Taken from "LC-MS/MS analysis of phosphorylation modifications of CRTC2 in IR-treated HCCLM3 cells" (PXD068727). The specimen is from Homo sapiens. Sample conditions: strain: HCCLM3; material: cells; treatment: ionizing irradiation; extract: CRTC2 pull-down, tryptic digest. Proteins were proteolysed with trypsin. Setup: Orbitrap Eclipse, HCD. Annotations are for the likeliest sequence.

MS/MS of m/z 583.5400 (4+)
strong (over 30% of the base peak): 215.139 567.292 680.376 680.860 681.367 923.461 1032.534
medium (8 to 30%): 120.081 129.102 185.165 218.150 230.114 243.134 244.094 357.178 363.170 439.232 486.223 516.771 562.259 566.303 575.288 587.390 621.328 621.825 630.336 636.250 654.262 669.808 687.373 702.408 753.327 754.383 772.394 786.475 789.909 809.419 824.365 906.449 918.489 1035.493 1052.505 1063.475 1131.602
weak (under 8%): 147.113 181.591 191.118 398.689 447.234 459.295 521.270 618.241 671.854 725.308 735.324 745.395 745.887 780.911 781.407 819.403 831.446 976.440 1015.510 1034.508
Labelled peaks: imm. F 120.081 | y1-H2O 129.102 | y1 147.113 | y2 218.150 | internal TQ 230.114 | y5 459.295 | b8++ 486.223 | y10++ 516.771 | y11++ 566.303 | y6 587.390 | y12-H2O++ 621.328 | y12-NH3++ 621.825 | y12++ 630.336 | b5-H2O 636.250 | b5 654.262 | y13-H2O++ 671.854 | y13++ 680.860 | y13++ iso1 681.367 | y7 702.408 | b6-H2O 735.324 | y14-H2O++ 745.395 | y14-NH3++ 745.887 | b6 753.327 | y14++ 754.383 | y15-H2O++ 780.911 | y15-NH3++ 781.407 | y15++ 789.909 | b7 824.365 | y8 831.446 | y9 918.489 | y10-NH3 1015.510 | y10 1032.534 | y11 1131.602
Ranked matches:
* KTC[Cysteinyl]TTVAFTQVNSEDKGALAK, 0.85
Elemental formula: C97H163N27O35S2; Theoretical neutral mass: 2330.1246 Da; Precursor error: +2.7 ppm; Bonds covered: 14 of 20; Species: Homo sapiens; Order not shown by the fragments: K1-T5, G17-L19